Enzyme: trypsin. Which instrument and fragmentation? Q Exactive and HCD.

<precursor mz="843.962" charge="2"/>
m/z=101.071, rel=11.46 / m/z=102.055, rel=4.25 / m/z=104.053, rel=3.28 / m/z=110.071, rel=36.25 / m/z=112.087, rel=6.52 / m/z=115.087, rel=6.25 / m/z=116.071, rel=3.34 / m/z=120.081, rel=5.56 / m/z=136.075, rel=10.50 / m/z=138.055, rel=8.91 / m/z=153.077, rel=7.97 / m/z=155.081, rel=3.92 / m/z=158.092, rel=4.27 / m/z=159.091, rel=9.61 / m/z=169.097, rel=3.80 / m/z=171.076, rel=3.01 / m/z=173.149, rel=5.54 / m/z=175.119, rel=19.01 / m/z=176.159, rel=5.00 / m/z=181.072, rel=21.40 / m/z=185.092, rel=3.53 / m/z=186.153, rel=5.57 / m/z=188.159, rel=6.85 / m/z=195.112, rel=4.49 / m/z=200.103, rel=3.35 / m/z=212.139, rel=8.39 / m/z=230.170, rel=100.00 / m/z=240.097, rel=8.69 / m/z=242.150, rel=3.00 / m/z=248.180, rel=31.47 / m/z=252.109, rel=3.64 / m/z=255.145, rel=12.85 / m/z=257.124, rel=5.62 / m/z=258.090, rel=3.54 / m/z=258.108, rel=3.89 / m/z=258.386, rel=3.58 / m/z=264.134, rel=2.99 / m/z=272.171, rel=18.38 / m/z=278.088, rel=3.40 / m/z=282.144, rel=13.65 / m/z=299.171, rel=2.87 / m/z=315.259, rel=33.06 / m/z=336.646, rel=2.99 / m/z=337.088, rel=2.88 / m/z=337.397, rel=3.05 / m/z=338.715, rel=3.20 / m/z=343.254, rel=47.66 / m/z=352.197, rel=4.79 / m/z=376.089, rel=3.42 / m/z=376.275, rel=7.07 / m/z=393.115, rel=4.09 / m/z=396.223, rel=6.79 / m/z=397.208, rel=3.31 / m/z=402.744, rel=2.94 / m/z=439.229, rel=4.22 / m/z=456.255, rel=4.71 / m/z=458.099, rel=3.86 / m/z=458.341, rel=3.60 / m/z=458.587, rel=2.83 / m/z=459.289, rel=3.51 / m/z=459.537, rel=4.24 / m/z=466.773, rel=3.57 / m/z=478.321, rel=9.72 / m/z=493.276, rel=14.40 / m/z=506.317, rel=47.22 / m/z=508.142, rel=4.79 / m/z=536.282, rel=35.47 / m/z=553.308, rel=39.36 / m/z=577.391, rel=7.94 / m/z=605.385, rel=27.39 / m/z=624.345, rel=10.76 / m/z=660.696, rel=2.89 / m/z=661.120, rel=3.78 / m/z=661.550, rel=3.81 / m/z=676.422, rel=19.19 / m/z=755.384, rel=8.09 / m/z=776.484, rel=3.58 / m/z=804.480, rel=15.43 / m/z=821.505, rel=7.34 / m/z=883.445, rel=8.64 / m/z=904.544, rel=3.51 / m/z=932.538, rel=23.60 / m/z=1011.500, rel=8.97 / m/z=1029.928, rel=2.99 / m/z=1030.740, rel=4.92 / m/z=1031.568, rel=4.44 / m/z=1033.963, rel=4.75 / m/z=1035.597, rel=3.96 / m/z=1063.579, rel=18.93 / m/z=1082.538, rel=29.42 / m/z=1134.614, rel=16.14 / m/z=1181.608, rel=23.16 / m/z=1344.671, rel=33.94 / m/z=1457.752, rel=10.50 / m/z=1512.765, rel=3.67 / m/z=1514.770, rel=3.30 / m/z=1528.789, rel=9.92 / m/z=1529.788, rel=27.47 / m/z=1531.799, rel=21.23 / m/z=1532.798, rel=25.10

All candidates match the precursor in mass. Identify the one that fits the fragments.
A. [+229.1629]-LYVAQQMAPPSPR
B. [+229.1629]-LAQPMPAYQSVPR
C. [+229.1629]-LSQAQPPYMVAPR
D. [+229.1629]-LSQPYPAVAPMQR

A
Counting the matched b and y ions gives 19 for A, 4 for B, 4 for C and 3 for D.

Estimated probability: 99%
Marked peaks: imm. Q = 101.071, imm. M = 104.053, imm. R-NH3 = 112.087, imm. Y = 136.075, y1-NH3 = 158.092, int. AP = 169.097, y1 = 175.119, int. PS = 185.092, int. PP = 195.112, int. AQ = 200.103, intact tag = 230.170, y2-NH3 = 255.145, int. QQ = 257.124, int. PPS-H2O = 264.134, y2 = 272.171, int. PPS = 282.144, int. VAQ = 299.171, a1 = 315.259, b1 = 343.254, y4-NH3 = 439.229, y4 = 456.255, a2 = 478.321, b2 = 506.317, y5-NH3 = 536.282, y5 = 553.308, a3 = 577.391, b3 = 605.385, y6 = 624.345, b4 = 676.422, y7 = 755.384, a5 = 776.484, b5 = 804.480, y8 = 883.445, a6 = 904.544, b6 = 932.538, y9 = 1011.500, b7 = 1063.579, y10 = 1082.538, b8 = 1134.614, y11 = 1181.608, y12 = 1344.671